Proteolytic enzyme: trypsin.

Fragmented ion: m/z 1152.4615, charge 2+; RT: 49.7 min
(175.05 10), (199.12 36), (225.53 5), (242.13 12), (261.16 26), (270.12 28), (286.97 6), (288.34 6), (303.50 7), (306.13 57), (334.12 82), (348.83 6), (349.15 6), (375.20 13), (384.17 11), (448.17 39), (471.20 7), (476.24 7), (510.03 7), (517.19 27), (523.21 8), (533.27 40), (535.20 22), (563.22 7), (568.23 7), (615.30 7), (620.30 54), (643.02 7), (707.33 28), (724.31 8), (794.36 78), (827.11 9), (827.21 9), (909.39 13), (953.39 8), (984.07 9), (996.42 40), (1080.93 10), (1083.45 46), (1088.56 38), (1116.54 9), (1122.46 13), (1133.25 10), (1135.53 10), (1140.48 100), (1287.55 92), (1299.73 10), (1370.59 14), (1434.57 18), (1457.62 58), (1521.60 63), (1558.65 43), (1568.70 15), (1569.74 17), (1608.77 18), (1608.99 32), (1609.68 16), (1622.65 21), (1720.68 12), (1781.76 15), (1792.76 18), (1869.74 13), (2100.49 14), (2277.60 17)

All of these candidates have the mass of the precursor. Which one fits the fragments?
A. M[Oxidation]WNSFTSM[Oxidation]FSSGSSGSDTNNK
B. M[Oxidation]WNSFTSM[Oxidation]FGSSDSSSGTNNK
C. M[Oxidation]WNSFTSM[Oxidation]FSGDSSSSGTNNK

The answer is B, M[Oxidation]WNSFTSM[Oxidation]FGSSDSSSGTNNK. Matched b and y ions per candidate: 12 for A, 18 for B and 16 for C.

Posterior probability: 99%
Assigned peaks:
y2	261.16
b2-64	270.12
a2	306.13
b2	334.12
NSF internal	349.15
y3	375.20
b3-64	384.17
b3	448.17
b4-64	471.20
y4	476.24
b4-18	517.19
y5	533.27
b4	535.20
y6	620.30
y7	707.33
y8	794.36
y9	909.39
y10	996.42
y11	1083.45
y12-18	1122.46
y12	1140.48
y13	1287.55
y14-64	1370.59
y14	1434.57
y15-64	1457.62
y15	1521.60
y16	1622.65
y18-64	1792.76